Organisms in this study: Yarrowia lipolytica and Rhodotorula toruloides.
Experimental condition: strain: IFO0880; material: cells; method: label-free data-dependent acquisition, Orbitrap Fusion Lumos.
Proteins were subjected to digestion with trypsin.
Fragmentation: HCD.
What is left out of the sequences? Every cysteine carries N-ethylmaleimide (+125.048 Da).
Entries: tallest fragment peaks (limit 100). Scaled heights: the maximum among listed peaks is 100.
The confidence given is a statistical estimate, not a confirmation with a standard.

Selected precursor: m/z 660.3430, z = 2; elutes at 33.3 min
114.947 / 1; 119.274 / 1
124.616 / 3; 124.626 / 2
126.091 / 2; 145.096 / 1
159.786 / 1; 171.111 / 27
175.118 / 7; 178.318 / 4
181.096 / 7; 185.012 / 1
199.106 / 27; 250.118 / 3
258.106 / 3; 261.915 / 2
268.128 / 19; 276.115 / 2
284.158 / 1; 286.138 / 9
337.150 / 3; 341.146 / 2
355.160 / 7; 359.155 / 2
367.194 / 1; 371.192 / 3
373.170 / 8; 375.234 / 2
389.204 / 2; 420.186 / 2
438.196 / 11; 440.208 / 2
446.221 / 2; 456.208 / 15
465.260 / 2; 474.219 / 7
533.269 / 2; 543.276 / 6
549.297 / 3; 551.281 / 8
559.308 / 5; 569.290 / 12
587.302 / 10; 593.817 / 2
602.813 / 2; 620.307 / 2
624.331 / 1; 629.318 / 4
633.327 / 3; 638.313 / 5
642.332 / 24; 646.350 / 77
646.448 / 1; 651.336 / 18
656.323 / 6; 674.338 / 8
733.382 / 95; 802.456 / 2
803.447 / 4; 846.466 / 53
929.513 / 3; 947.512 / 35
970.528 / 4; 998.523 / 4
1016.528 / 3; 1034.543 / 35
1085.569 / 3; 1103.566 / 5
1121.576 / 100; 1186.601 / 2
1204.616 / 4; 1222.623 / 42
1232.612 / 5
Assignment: PTSSTLSPSSSIR, very strong
Calculated mass: 1318.6729 Da; Precursor mass error: -1.1 ppm; Matched intensity: 83%; Cleavages seen: 10 of 12; Organism: Rhodotorula toruloides; Measured neutral mass: 1318.671 Da; Order not fixed by the main ion series: S11-I12
Explained peaks: a2 at 171.111 | y1 at 175.118 | b2-H2O at 181.096 | b2 at 199.106 | b3-H2O at 268.128 | b3 at 286.138 | b4-H2O at 355.160 | int. SPSS at 359.155 | y7^2+ at 367.194 | b4 at 373.170 | y3 at 375.234 | int. SSTL at 389.204 | a5 at 446.221 | b5-H2O at 456.208 | y9-H2O^2+ at 465.260 | b5 at 474.219 | y5 at 549.297 | a6 at 559.308 | b6-H2O at 569.290 | b6 at 587.302 | y12-H2O^2+ at 602.813 | y6-NH3 at 629.318 | y6 at 646.350 | p-H2O^2+ at 651.336 | b7-H2O at 656.323 | b7 at 674.338 | y7 at 733.382 | y8 at 846.466 | y9 at 947.512 | y10-H2O at 1016.528 | y10 at 1034.543 | y11-H2O at 1103.566 | y11 at 1121.576 | y12-H2O at 1204.616 | y12 at 1222.623